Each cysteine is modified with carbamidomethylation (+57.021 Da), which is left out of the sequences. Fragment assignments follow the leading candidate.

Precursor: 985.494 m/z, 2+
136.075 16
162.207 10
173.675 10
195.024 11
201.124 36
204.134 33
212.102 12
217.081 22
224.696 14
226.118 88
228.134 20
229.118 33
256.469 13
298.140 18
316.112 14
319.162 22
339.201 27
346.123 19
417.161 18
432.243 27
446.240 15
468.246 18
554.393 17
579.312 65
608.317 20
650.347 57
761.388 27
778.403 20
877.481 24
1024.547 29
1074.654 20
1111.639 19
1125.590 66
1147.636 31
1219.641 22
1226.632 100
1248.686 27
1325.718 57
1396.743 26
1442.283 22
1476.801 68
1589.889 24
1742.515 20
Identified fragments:
y2 +GK 204.134
y3 +D 319.162
y4 +L 432.243
y5 +F 579.312
y6 +A 650.347
y7 +Q 778.403
y8 +V 877.481
y9 +F 1024.547
y10 +T 1125.590
y11 +T 1226.632
y12 +V 1325.718
y13 +A 1396.743
b2 +DL 229.118
y7-NH3 761.388
b3-H2O 298.140
a2 201.124
internal SE 217.081
internal VQ 228.134
internal SEE 346.123
internal SEEA 417.161
internal FVQA 446.240
Candidate peptides:
1. DLSEEAVTTFVQAFLDGK (prob. 0.99)
Chemical formula: C88H136N20O31 | Calculated mass: 1968.9680 Da | Share of listed intensity explained: 58% | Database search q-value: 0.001 | Protein match: Protein disulfide-isomerase (MEDL_49254, A0A8S3TYR7) | Location: 329-346 | Precursor neutral mass: 1968.973 Da | Specificity: one end was not made by the enzyme | Residues whose order the peaks leave open: D1-L2, S3-E5, G17-K18

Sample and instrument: Species sampled: Mytilus edulis. Sample details: material: digestive gland mitochondria; extract: phosphoprotein enrichment; treatment: normoxic control. Digestion: trypsin. Instrument used: Q Exactive.